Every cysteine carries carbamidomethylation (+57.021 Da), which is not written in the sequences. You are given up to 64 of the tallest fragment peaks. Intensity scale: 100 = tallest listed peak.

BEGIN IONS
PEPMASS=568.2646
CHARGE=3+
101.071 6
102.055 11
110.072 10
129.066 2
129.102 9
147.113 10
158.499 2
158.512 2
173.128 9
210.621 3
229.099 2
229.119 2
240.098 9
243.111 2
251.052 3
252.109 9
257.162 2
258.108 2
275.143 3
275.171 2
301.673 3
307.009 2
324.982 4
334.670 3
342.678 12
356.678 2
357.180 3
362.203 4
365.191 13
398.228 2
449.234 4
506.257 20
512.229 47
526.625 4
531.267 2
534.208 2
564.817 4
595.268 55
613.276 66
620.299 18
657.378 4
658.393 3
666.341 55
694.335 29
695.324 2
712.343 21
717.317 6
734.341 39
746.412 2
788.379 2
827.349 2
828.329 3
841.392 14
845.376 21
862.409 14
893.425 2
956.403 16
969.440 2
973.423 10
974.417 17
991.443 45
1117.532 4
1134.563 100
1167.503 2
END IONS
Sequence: HNLM(ox)TVEQNNGSSQK (confidence 99%)
Chemical formula: C67H111N23O27S
Matched intensity: 64%
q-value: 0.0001
Precursor neutral mass: 1701.772 Da
Interpreted peaks: b5 613.276; b5-H2O 595.268; b4 512.229; y9 991.443; y7 734.341; b6-H2O 694.335; y8-NH3 845.376; b6 712.343; y5 506.257; y6 620.299; y9-NH3 974.417; b7 841.392; b3 365.191; E immonium 102.055; H immonium 110.072; y1 147.113; b2 252.109; y1-H2O 129.102; internal-EQ-H2O 240.098; y7-NH3 717.317; Q immonium 101.071; y4 449.234; y3 362.203; internal-EQ 258.108; b6-NH3 695.324; y2-H2O 257.162; y2 275.171; b8 969.440; internal-VE 229.119; b6^2 356.678

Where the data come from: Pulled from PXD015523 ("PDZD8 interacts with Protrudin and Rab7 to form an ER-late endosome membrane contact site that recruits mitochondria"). The sample comes from Homo sapiens. Experimental condition: strain: HCT116; material: cells; treatment: DSP crosslinking; extract: immunoprecipitation, on-bead tryptic digest. The enzyme used for digestion was trypsin. MS used: Q Exactive Plus. The software merged each recognised isotope cluster into one peak at charge 1.